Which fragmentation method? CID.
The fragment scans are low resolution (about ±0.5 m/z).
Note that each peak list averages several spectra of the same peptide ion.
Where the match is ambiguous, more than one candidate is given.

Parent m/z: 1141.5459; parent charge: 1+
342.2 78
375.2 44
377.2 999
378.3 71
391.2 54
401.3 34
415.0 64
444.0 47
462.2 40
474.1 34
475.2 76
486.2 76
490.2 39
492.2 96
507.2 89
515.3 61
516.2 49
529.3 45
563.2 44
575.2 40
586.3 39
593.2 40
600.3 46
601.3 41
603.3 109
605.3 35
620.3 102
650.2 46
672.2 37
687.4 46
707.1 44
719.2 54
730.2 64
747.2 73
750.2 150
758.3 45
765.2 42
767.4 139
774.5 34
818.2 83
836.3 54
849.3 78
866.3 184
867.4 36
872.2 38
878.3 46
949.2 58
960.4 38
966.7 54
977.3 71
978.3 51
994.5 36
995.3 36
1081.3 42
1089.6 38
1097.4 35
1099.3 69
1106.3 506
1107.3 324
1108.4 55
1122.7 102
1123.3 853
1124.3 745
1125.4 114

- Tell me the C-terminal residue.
  Arginine, written R.

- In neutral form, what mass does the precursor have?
  1140.539 Da, obtained as 1 × (m/z − 1.00728).

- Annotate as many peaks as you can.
  y3+ = 377.2, y3+ isotope = 378.3, y4+ = 492.2, y6-NH3+ = 603.3, y6+ = 620.3, y7+ = 767.4, y8+ = 866.3, y8+ isotope = 867.4

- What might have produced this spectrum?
  FQVFGADAMR
Assignment confidence: confident, 99%

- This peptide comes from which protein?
  3-oxoacyl-[acyl-carrier-protein] synthase 1 (fabB, P0A953), residues 112 to 121.

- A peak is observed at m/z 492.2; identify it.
  At m/z 492.2 the ion is y4+, which denotes the last 4 residues (DAMR), charge 1+.

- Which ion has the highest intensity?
  Peak at m/z 377.2, assigned y3+: the last 3 residues (AMR), charge 1+.

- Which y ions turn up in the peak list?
  y3, y4, y6, y7 and y8.